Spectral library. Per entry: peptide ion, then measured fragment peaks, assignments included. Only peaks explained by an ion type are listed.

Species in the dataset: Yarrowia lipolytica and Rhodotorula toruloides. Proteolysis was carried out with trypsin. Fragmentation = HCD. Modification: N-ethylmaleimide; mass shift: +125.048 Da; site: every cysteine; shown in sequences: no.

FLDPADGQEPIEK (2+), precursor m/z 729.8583
(120.079,44) F immonium
(129.102,7) y1-H2O
(169.095,8) internal PA
(233.163,53) a2
(261.159,17) b2
(376.185,29) b3
(486.288,32) y4
(542.268,80) y10++
(599.781,23) y11++
(800.415,37) y7
(915.444,27) y8
(986.473,23) y9
(1083.531,100) y10
(1198.555,46) y11
How sure: high

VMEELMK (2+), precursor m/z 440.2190
(129.101,8) y1-H2O
(130.085,5) y1-NH3
(147.112,11) y1
(203.120,66) a2
(231.116,12) b2
(241.083,2) internal EE-H2O
(243.133,2) internal EL
(259.091,10) internal EE
(260.141,3) y2-H2O
(261.089,4) internal ME
(278.152,20) y2
(354.164,6) internal EEL-H2O
(372.176,12) internal EEL
(390.132,13) internal MEE
(390.685,5) y6++
(391.236,13) y3
(502.271,4) y4-H2O
(503.217,12) internal MEEL
(520.280,14) y4
(631.312,11) y5-H2O
(649.322,97) y5
(780.362,100) y6
How sure: high